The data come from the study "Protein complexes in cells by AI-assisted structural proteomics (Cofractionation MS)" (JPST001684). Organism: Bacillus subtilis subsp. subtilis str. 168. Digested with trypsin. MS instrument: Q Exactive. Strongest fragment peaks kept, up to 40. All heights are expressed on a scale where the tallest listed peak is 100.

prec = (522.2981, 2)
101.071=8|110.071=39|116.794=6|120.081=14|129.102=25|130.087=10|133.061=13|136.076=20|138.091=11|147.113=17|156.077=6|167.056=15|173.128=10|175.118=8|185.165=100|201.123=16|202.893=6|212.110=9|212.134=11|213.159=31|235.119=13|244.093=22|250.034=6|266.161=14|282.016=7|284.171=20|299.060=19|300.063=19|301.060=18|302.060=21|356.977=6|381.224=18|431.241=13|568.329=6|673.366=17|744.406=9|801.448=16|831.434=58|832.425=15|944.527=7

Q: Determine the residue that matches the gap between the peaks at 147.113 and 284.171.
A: Delta = 137.058; match: histidine (H) (residue mass 137.059).

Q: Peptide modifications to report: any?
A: No.

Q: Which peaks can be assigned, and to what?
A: 147.113 [y1], 284.171 [y2], 431.241 [y3], 673.366 [y5], 744.406 [y6], 831.434 [y7], 944.527 [y8], 213.159 [b2], 129.102 [y1-18], 130.087 [y1-17], 266.161 [y2-18], 185.165 [a2], 173.128 [LS-28 internal], 201.123 [LS internal], 110.071 [imm H], 120.081 [imm F]

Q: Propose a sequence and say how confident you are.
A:
- VLSALEFHK, firm, 99%

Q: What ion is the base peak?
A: mz=185.165; ion=a2; description=the first 2 residues (VL), charge 1+, minus CO